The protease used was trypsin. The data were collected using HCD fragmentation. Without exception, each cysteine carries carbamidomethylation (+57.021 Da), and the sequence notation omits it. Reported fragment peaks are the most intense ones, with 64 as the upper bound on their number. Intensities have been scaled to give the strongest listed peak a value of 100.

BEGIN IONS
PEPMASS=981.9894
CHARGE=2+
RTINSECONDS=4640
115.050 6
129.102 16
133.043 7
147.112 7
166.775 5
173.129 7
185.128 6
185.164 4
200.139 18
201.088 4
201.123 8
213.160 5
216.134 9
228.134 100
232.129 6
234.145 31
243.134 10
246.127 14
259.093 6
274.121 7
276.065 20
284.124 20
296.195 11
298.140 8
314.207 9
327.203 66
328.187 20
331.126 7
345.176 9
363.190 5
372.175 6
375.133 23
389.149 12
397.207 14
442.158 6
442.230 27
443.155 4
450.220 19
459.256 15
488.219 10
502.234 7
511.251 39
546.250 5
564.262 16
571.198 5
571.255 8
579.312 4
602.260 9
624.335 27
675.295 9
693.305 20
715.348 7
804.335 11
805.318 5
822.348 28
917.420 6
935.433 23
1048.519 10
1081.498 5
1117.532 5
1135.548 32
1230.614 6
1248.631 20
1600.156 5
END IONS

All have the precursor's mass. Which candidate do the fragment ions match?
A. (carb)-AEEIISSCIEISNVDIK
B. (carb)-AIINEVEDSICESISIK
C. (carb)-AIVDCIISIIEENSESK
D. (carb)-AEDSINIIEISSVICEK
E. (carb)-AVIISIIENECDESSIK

C, which is (carb)-AIVDCIISIIEENSESK. A count of matched b and y ions gives 3 for A, 3 for B, 17 for C, 2 for D and 3 for E.

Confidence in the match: confident
Peak labels:
b1: 115.050
y1-H2O: 129.102
Imm-C(cam): 133.043
y1: 147.112
int IS-CO: 173.129
int IV-CO: 185.164
a2: 200.139
int IS: 201.123
int IV: 213.160
y2-H2O: 216.134
b2: 228.134
y2: 234.145
int IE: 243.134
int CI-CO: 246.127
int EE: 259.093
int CI: 274.121
int DC: 276.065
int IIS-H2O: 296.195
int IIS: 314.207
b3: 327.203
int IVD: 328.187
int ENS: 331.126
y3-H2O: 345.176
y3: 363.190
int IEE: 372.175
int VDC: 375.133
int DCI: 389.149
b4: 442.230
y4: 450.220
int IVDC: 488.219
int DCII: 502.234
y5-H2O: 546.250
y5: 564.262
b5: 602.260
y6-H2O: 675.295
y6: 693.305
b6: 715.348
y7-H2O: 804.335
y7-NH3: 805.318
y7: 822.348
y8-H2O: 917.420
y8: 935.433
y9: 1048.519
y10-H2O: 1117.532
y10: 1135.548
y11-H2O: 1230.614
y11: 1248.631